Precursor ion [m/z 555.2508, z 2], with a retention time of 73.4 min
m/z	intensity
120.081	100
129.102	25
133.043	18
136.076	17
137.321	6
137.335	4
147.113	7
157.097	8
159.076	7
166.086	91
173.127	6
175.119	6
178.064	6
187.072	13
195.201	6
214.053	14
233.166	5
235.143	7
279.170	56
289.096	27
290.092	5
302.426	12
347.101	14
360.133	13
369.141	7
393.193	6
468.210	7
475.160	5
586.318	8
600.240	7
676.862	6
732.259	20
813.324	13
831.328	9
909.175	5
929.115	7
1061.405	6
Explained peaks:
y1 +F 166.086
y2 +L 279.170
b2 +GE 187.072
b3 +C[+57.0215] 347.101
b4 +Q 475.160
b7 +AEG 732.259
b8 +V 831.328
b8-18 813.324
a2 159.076
int. GV-28 129.102
int. GV 157.097
int. C[+57.0215]Q 289.096
int. C[+57.0215]QA 360.133
imm F 120.081
imm C(cam) 133.043
Match: GEC[+57.0215]QAEGVLF (confidence 99%)
Elemental formula: C47H72N12O17S | Calculated monoisotopic mass: 1108.4859 Da | Explained intensity: 72% | Bonds covered: 6 of 9 | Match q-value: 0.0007 | Protein match: Hemopexin (HPX, P02790) | Residues: 152-161 | Precursor neutral mass: 1108.487 Da

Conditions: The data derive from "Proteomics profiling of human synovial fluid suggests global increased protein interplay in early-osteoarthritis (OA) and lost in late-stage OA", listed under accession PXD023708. The sample under study is from Homo sapiens. The study profiles the synovial fluid proteome of patients with late-stage knee osteoarthritis (arthroplasty), early knee osteoarthritis (arthroscopy for degenerative meniscal tear) and deceased controls without knee osteoarthritis. It examines differential expression and protein co-expression across the groups. Samples were measured mainly by data-independent acquisition, with some data-dependent runs. Experimental condition: material: synovial fluid; clinical group: knee osteoarthritis. The protease used was trypsin. MS instrument: Q Exactive HF-X | fragmentation: HCD.